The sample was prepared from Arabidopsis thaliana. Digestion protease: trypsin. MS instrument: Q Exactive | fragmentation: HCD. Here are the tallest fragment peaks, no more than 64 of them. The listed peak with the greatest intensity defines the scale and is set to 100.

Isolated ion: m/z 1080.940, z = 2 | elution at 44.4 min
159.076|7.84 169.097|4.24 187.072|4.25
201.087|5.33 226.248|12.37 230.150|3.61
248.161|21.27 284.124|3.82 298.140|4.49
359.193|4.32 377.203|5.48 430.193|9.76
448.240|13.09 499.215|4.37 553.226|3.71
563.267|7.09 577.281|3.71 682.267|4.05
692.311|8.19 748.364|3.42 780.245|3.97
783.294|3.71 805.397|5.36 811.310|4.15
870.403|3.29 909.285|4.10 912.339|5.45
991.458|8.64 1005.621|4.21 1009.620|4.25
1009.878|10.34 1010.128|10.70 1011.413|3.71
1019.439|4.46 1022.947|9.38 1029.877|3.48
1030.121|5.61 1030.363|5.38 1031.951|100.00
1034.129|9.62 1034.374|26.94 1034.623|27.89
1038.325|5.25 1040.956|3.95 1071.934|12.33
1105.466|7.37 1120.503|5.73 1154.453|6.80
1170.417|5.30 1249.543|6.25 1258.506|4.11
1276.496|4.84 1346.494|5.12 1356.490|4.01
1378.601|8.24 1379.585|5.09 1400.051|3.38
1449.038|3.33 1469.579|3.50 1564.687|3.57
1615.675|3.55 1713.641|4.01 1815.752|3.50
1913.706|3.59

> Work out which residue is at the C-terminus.
It is lysine (K).

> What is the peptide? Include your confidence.
1. KGEDS[Phospho]SVEEEGEIEDAETK (strong)

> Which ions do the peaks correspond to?
y2+: 248.161
y3+: 377.203
y4+: 448.240
y5+: 563.267
y6+: 692.311
y7+: 805.397
y9+: 991.458
y10+: 1120.503
y11+: 1249.543
y14+: 1564.687
b4+: 430.193
b7+: 783.294
b8+: 912.339
b10+: 1170.417
b12+: 1356.490
b13+: 1469.579
b15+: 1713.641
b17+: 1913.706
y2-H2O+: 230.150
y3-H2O+: 359.193
b2-NH3+: 169.097
b3-NH3+: 298.140
b5-H3PO4+: 499.215
b12-H3PO4+: 1258.506
b15-H3PO4+: 1615.675
b17-H3PO4+: 1815.752
precursor-H3PO4++: 1031.951
precursor-H2O++: 1071.934
internal GE-CO: 159.076
internal GE: 187.072
internal AE: 201.087

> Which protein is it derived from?
AAA-ATPase At1g43910 (At1g43910, Q9LP11), residues 453 to 471; number of other genes with the same peptide: 2.

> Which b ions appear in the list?
b4, b7, b8, b10, b12, b13, b15 and b17.

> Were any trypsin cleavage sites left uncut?
Number missed: 1, directly after K1.